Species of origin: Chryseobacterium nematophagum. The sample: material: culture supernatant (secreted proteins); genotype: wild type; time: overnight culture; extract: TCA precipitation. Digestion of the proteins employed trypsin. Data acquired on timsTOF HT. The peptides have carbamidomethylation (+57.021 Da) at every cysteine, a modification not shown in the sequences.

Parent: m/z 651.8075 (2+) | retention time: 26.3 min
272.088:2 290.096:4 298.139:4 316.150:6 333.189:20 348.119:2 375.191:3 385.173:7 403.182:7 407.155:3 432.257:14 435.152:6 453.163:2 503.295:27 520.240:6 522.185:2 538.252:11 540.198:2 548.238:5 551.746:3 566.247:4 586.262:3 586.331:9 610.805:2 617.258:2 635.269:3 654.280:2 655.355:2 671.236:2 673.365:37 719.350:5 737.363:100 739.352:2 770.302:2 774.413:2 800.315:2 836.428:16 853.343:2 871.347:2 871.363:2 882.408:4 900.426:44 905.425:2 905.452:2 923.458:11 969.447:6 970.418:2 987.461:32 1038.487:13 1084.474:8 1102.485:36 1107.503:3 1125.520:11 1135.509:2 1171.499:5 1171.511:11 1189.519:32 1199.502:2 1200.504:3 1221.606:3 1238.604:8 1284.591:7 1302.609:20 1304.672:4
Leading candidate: LSDSYSM[Oxidation]AVTGR (confident, 99%)
Elemental formula: C53H87N15O21S | Mass error: +6.4 ppm | Bonds covered: 8 of 11 | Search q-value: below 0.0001 | Measured neutral mass: 1301.600 Da | Residues the ladder does not order: S6-M7, T10-R12
Peak labels:
272.088 2 internal-SDS-H2O
290.096 4 internal-SDS
298.139 4 b3-H2O
316.150 6 b3
333.189 20 y3
348.119 2 ?
375.191 3 a4
385.173 7 b4-H2O
403.182 7 b4
407.155 3 ?
432.257 14 y4
435.152 6 ?
453.163 2 internal-SDSY
503.295 27 y5
520.240 6 ?
522.185 2 ?
538.252 11 a5
540.198 2 ?
548.238 5 b5-H2O
551.746 3 y10 2+
566.247 4 b5
586.262 3 y11-H2O 2+
586.331 9 y6-CH4SO
610.805 2 ?
617.258 2 ?
635.269 3 b6-H2O
654.280 2 ?
655.355 2 ?
671.236 2 ?
673.365 37 y7-CH4SO
719.350 5 y7-H2O
737.363 100 y7
739.352 2 ?
770.302 2 ?
774.413 2 ?
800.315 2 b7
836.428 16 y8-CH4SO
853.343 2 b8-H2O
871.347 2 b8
871.363 2 ?
882.408 4 y8-H2O
900.426 44 y8
905.425 2 ?
905.452 2 ?
923.458 11 y9-CH4SO
969.447 6 y9-H2O
970.418 2 b9
987.461 32 y9
1038.487 13 y10-CH4SO
1084.474 8 y10-H2O
1102.485 36 y10
1107.503 3 ?
1125.520 11 y11-CH4SO
1135.509 2 ?
1171.499 5 y11-H2O
1171.511 11 ?
1189.519 32 y11
1199.502 2 ?
1200.504 3 ?
1221.606 3 ?
1238.604 8 ?
1284.591 7 ?
1302.609 20 precursor
1304.672 4 ?